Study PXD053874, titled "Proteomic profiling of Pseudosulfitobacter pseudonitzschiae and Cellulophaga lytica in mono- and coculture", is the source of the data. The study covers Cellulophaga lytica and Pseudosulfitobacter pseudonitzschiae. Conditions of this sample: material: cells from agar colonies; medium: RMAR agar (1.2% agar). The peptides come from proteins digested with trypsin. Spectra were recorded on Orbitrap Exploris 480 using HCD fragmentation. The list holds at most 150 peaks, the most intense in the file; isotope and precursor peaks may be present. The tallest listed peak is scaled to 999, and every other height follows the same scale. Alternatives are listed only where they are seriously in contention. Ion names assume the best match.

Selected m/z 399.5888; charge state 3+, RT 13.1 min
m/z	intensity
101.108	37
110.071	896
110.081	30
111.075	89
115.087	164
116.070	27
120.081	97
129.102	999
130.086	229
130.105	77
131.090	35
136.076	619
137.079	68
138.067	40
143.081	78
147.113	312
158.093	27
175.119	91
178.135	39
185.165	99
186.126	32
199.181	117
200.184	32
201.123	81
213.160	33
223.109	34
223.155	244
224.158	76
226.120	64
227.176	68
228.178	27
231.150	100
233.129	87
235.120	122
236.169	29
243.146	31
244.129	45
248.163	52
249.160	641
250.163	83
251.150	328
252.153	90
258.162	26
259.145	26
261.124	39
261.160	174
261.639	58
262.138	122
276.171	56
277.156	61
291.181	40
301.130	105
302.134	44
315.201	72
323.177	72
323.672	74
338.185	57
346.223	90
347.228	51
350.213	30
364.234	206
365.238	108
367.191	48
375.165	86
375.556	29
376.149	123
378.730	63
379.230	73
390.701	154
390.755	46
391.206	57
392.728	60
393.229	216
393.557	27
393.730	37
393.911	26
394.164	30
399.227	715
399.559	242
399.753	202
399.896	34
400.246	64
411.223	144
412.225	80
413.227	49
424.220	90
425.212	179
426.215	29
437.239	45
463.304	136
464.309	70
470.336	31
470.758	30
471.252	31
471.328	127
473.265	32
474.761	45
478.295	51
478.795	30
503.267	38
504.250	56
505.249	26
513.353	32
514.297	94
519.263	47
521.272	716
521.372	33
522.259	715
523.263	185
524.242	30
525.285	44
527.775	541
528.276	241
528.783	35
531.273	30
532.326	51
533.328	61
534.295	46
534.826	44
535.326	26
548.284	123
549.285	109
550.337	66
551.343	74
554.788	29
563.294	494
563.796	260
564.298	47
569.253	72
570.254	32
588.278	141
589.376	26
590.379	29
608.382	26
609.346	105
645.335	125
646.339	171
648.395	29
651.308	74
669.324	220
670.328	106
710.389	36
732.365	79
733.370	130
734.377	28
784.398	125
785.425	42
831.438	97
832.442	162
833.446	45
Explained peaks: 147.113 [y1+ +K]; 471.328 [y4+ +PVK]; 236.169 [y4++]; 608.382 [y5+ +H]; 478.295 [y8++ +SFI]; 534.826 [y9++ +L]; 589.376 [b5+]; 129.102 [y1-H2O+]; 130.086 [y1-NH3+]; 101.108 [a1+]; 393.911 [prec-NH3+++]; 110.071 [immonium H]; 120.081 [immonium F]; 111.075 [immonium H isotope]; 130.105 [y1-H2O+ isotope]; 131.090 [y1-NH3+ isotope]; 478.795 [y8++ isotope]; 535.326 [y9++ isotope]
ID: KLSFIHPVKK [90%]
Formula: C58H97N15O12
Theoretical neutral mass: 1195.7441 Da
Share of listed intensity explained: 18%
Backbone bonds with an ion: 5 of 9
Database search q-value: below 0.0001
Protein match: Pseudouridine synthase (Celly_2674, F0RAC8)
Position in protein: 204-213
Species: Cellulophaga lytica
Residues whose order the peaks leave open: S3-I5, P7-K9
Looks chimeric with: HLIVSPHYTK, 3+, precursor 398.89. Ions: 248.163 [y2+]; 251.150 [b2+]; 364.234 [b3+]; 411.223 [y3+]; 463.304 [b4+]; 548.284 [y4+]; 550.337 [b5+]; 645.335 [y5+]; 732.365 [y6+]; 831.438 [y7+]